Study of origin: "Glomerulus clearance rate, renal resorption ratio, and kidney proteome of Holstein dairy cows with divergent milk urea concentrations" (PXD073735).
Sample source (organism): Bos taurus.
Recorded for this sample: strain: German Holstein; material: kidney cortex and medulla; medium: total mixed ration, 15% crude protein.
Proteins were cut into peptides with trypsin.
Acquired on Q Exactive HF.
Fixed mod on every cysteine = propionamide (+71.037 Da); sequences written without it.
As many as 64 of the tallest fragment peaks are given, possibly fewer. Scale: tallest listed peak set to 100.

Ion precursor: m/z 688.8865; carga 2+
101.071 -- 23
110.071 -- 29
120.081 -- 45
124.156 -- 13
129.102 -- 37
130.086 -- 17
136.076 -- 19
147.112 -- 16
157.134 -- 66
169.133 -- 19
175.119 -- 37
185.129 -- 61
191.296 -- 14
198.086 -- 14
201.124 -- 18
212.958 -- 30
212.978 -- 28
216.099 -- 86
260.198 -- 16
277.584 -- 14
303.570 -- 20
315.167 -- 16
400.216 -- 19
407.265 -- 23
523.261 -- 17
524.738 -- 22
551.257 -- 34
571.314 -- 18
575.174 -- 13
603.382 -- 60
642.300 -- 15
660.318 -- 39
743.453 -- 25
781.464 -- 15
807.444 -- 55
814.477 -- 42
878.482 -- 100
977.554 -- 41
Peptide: ALSQVAGM(+15.99)PVFLK
Confidence: secure
Modifications: oxidation on M8
Chemical formula: C63H105N15O17S
Theoretical neutral mass: 1375.7534 Da
Error: +3.7 ppm
Backbone bonds with an ion: 8 of 12
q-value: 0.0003
Organism: Bos taurus
Measured neutral mass: 1375.758 Da
Peptide ends: one end was not made by the enzyme
Stretches of unproven order: A1-L2, S3-Q4, G7-M8, P9-V10
Ions assigned:
101.071 imm(Q)
120.081 imm(F)
129.102 y1-H2O
130.086 y1-NH3
147.112 y1
157.134 a2
185.129 b2
198.086 int(SQ-H2O)
201.124 int(LS)
216.099 int(SQ)
260.198 y2
315.167 int(SQV)
400.216 b4
407.265 y3
603.382 y5
807.444 y7
814.477 y8-CH4SO
878.482 y8
977.554 y9